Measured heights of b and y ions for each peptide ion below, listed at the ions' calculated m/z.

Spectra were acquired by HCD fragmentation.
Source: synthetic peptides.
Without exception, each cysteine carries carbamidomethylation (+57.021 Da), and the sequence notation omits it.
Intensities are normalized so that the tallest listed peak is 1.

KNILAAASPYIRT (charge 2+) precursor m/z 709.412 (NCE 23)
• 949.510, 1.000 <y9+>
• 649.883, 0.961 <b12++>
• 878.473, 0.787 <y8+>
• 649.367, 0.703 <y5+>
• 807.436, 0.625 <y7+>
• 736.399, 0.620 <y6+>
• 540.350, 0.519 <b5+>
• 1062.594, 0.491 <y10+>
• 469.313, 0.488 <b4+>
• 682.425, 0.404 <b7+>
• 356.229, 0.374 <b3+>
• 611.388, 0.352 <b6+>
• 1289.721, 0.350 <y12+>
• 1175.678, 0.290 <y11+>
• 769.457, 0.260 <b8+>
• 120.066, 0.180 <y1+>
• 276.167, 0.166 <y2+>
• 243.145, 0.111 <b2+>

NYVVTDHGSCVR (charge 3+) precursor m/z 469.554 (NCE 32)
• 515.740, 1.000 <y9++>
• 466.206, 0.724 <y8++>
• 578.271, 0.684 <y5+>
• 358.169, 0.613 <y6++>
• 565.275, 0.464 <y10++>
• 577.298, 0.452 <b5+>
• 715.330, 0.314 <y6+>
• 175.119, 0.268 <y1+>
• 415.682, 0.262 <y7++>
• 931.405, 0.259 <y8+>
• 830.357, 0.167 <y7+>
• 278.114, 0.156 <b2+>
• 521.250, 0.125 <y4+>
• 692.325, 0.094 <b6+>
• 377.182, 0.049 <b3+>
• 646.806, 0.036 <y11++>
• 434.218, 0.032 <y3+>
• 1030.474, 0.031 <y9+>

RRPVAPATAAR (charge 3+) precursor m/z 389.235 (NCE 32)
• 586.331, 1.000 <y6+>
• 175.119, 0.720 <y1+>
• 460.775, 0.674 <b9++>
• 418.241, 0.625 <y4+>
• 489.278, 0.618 <y5+>
• 293.669, 0.441 <y6++>
• 425.256, 0.411 <b8++>
• 290.688, 0.285 <b5++>
• 853.489, 0.229 <y9+>
• 496.293, 0.203 <b10++>
• 505.299, 0.172 <y10++>
• 374.732, 0.162 <b7++>
• 157.108, 0.147 <b2++>
• 657.368, 0.139 <y7+>
• 255.169, 0.134 <b4++>
• 317.193, 0.119 <y3+>
• 339.214, 0.119 <b6++>
• 246.156, 0.111 <y2+>

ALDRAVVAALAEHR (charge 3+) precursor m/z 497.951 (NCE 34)
• 512.258, 1.000 <y4+>
• 626.362, 0.612 <b6+>
• 625.342, 0.488 <y5+>
• 312.178, 0.481 <y2+>
• 867.505, 0.436 <b9+>
• 725.430, 0.370 <b7+>
• 696.379, 0.353 <y6+>
• 796.468, 0.340 <b8+>
• 441.220, 0.294 <y3+>
• 767.416, 0.274 <y7+>
• 175.119, 0.263 <y1+>
• 313.174, 0.234 <y5++>
• 527.294, 0.119 <b5+>
• 256.632, 0.117 <y4++>
• 313.685, 0.103 <b6++>
• 398.737, 0.093 <b8++>
• 348.693, 0.087 <y6++>
• 654.363, 0.083 <y12++>
• 185.128, 0.078 <b2+>
• 363.219, 0.067 <b7++>
• 384.212, 0.066 <y7++>
• 456.257, 0.042 <b4+>
• 710.905, 0.038 <y13++>
• 866.484, 0.035 <y8+>
• 980.589, 0.034 <b10+>
• 434.256, 0.032 <b9++>
• 264.150, 0.015 <b5++>
• 596.849, 0.015 <y11++>
• 433.746, 0.013 <y8++>
• 221.114, 0.010 <y3++>
• 1180.668, 0.008 <b12+>
• 1051.626, 0.006 <b11+>
• 228.632, 0.005 <b4++>
• 526.317, 0.004 <b11++>
• 490.798, 0.003 <b10++>
• 300.155, 0.003 <b3+>
• 518.799, 0.003 <y10++>

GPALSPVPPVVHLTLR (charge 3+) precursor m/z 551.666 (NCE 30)
• 516.322, 1.000 <y9++>
• 226.119, 0.160 <b3+>
• 1031.636, 0.139 <y9+>
• 657.898, 0.077 <y12++>
• 155.081, 0.072 <b2+>
• 467.795, 0.065 <y8++>
• 934.583, 0.052 <y8+>
• 426.235, 0.047 <b5+>
• 339.203, 0.041 <b4+>
• 614.382, 0.032 <y11++>
• 639.394, 0.026 <y5+>
• 320.200, 0.019 <y5++>
• 565.856, 0.019 <y10++>
• 502.335, 0.015 <y4+>
• 622.356, 0.014 <b7+>
• 738.462, 0.013 <y6+>
• 175.119, 0.009 <y1+>
• 1130.704, 0.009 <y10+>
• 389.251, 0.008 <y3+>
• 1227.757, 0.007 <y11+>
• 837.531, 0.006 <y7+>
• 369.735, 0.005 <y6++>

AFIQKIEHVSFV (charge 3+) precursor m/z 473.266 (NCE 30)
• 219.113, 1.000 <b2+>
• 118.086, 0.906 <y1+>
• 484.272, 0.727 <b8++>
• 577.322, 0.568 <b10++>
• 265.155, 0.461 <y2+>
• 600.343, 0.401 <y10++>
• 958.536, 0.267 <y8+>
• 533.806, 0.229 <b9++>
• 830.477, 0.194 <b7+>
• 332.197, 0.194 <b3+>
• 967.536, 0.145 <b8+>
• 543.801, 0.134 <y9++>
• 650.856, 0.126 <b11++>
• 673.877, 0.121 <y11++>
• 588.314, 0.084 <y5+>
• 460.255, 0.081 <b4+>
• 717.357, 0.068 <y6+>
• 352.187, 0.065 <y3+>
• 479.771, 0.053 <y8++>
• 1086.594, 0.051 <y9+>
• 701.434, 0.047 <b6+>
• 451.255, 0.046 <y4+>
• 1153.636, 0.024 <b10+>
• 415.742, 0.020 <b7++>
• 1066.604, 0.018 <b9+>

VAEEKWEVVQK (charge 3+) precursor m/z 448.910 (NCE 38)
• 147.113, 1.000 <y1+>
• 171.113, 0.525 <b2+>
• 788.430, 0.313 <y6+>
• 275.171, 0.274 <y2+>
• 374.240, 0.249 <y3+>
• 473.308, 0.154 <y4+>
• 602.351, 0.129 <y5+>
• 872.415, 0.124 <b7+>
• 458.766, 0.110 <y7++>

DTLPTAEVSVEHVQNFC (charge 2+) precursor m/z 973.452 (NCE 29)
• 808.872, 1.000 <y14++>
• 179.048, 0.987 <y1+>
• 1119.489, 0.770 <y9+>
• 326.117, 0.745 <y2+>
• 1616.737, 0.662 <y14+>
• 217.082, 0.469 <b2+>
• 804.346, 0.404 <y6+>
• 1218.557, 0.380 <y10+>
• 1347.600, 0.369 <y11+>
• 1418.637, 0.313 <y12+>
• 933.388, 0.274 <y7+>
• 440.160, 0.228 <y3+>
• 1032.457, 0.181 <y8+>
• 1519.685, 0.179 <y13+>
• 568.218, 0.164 <y4+>
• 1506.743, 0.157 <b14+>
• 330.166, 0.124 <b3+>
• 1378.685, 0.112 <b13+>
• 728.346, 0.109 <b7+>
• 1620.786, 0.102 <b15+>
• 865.414, 0.092 <y15++>
• 827.415, 0.091 <b8+>
• 667.287, 0.083 <y5+>
• 599.304, 0.080 <b6+>
• 1279.616, 0.074 <b12+>
• 427.219, 0.054 <b4+>
• 914.447, 0.046 <b9+>
• 528.266, 0.043 <b5+>
• 884.431, 0.032 <b16++>
• 1767.855, 0.031 <b16+>
• 1142.558, 0.029 <b11+>

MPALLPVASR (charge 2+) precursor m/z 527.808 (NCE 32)
• 529.309, 1.000 <y5+>
• 826.515, 0.396 <y8+>
• 642.393, 0.378 <y6+>
• 755.477, 0.282 <y7+>
• 923.567, 0.251 <y9+>
• 300.138, 0.243 <b3+>
• 462.287, 0.220 <y9++>
• 413.222, 0.119 <b4+>
• 175.119, 0.093 <y1+>
• 229.101, 0.062 <b2+>
• 265.158, 0.035 <y5++>
• 526.306, 0.032 <b5+>
• 432.257, 0.024 <y4+>
• 262.151, 0.014 <y2+>